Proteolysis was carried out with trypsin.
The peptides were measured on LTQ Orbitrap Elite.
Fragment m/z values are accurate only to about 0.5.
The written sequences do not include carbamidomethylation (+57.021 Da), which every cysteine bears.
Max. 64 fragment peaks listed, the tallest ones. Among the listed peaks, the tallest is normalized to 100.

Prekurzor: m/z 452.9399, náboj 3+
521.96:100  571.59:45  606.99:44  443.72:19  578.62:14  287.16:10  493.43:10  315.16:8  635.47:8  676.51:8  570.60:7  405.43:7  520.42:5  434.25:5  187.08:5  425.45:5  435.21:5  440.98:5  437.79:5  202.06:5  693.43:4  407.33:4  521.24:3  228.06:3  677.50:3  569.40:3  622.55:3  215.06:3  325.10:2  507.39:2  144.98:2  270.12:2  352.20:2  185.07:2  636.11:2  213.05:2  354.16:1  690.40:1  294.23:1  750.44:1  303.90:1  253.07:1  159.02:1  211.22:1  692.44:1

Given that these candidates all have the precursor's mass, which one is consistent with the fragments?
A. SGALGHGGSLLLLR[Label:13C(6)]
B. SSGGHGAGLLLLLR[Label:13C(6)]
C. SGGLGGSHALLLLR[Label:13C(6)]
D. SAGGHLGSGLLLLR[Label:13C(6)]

Candidate C. How many b and y ions does each candidate match? 7 for A, 5 for B, 11 for C and 7 for D.

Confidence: 0.99
Identified fragments: y(10)++ = 521.96, y(12)++ = 606.99, y(11)++ = 578.62, a(4) = 287.16, y(9)++ = 493.43, b(4) = 315.16, y(13)++ = 635.47, y(4) = 520.42, b(3) = 202.06, y(3) = 407.33, b(2) = 144.98